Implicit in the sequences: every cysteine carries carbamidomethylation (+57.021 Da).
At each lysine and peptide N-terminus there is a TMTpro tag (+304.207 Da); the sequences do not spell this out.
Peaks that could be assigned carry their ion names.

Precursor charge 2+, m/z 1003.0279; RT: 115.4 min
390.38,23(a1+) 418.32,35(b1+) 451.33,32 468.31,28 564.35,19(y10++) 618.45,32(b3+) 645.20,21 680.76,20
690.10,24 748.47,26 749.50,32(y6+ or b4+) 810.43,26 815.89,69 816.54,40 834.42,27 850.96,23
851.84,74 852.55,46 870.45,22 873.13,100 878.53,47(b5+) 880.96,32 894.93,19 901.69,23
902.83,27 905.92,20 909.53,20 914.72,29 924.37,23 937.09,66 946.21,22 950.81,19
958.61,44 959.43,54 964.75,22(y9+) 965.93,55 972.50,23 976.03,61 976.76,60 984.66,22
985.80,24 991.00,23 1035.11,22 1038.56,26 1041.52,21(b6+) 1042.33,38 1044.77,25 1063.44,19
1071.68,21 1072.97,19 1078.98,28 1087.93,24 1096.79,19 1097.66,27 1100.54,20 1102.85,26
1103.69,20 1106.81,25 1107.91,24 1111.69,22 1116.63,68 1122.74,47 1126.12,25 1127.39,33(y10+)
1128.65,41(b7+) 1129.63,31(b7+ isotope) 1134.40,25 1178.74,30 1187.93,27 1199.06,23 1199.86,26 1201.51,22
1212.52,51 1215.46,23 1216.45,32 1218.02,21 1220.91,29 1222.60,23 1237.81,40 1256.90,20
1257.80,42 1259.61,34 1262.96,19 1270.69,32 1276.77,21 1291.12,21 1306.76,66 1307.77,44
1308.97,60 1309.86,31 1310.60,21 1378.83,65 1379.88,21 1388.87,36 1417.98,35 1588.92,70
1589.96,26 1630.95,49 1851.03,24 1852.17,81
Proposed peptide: IAEMEYSGANSIFLR
Conf.: 90%
PTMs: only the fixed ones
Formula: C83[13C]7H142N20[15N]2O27S
Error: +5.1 ppm
Matched intensity: 10%
Bond coverage: 5 of 14
Protein: Bystin (BYSL, Q13895)
Measured neutral mass: 2004.041 Da
Order not shown by the fragments: A2-E3, M4-E5, G8-R15

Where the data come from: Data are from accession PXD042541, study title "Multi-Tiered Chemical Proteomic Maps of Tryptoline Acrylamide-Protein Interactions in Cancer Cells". The sample is from Homo sapiens. Sample details: strain: Ramos; material: cells. The digestion used trypsin. Acquired with CID fragmentation. The fragment scans are low resolution (about ±0.5 m/z).